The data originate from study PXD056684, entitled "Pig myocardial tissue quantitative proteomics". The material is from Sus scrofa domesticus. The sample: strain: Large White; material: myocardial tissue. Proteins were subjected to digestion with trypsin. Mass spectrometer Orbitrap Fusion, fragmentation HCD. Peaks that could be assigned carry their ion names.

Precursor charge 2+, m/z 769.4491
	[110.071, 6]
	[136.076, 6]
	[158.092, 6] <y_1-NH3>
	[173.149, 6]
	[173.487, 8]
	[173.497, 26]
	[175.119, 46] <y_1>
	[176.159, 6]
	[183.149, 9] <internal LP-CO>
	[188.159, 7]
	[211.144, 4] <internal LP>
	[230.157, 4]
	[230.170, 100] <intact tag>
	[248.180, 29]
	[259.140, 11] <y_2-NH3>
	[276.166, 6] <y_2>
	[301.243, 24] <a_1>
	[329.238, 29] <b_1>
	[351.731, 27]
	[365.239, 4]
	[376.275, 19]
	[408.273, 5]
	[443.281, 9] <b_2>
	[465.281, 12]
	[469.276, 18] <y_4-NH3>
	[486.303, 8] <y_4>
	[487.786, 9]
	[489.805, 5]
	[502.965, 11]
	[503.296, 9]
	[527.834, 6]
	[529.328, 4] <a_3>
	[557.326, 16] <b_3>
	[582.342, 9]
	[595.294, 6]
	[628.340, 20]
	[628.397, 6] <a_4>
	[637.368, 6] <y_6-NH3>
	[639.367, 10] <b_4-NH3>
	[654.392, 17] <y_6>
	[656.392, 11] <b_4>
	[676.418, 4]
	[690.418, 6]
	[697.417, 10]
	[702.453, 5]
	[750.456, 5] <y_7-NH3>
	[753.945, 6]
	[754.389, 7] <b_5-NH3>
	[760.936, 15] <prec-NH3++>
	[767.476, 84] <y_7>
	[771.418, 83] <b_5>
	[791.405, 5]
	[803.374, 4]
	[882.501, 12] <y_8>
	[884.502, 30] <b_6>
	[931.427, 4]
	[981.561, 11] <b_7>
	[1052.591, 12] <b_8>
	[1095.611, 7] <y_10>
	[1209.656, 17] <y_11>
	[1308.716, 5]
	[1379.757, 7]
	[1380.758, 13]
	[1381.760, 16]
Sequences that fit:
* [+229.1629]-VNNVDLPAPITR	very strong, 99%
Theoretical neutral mass: 1536.8827 Da; Error: +0.6 ppm; Matched intensity: 66%; Cleavages seen: 10 of 11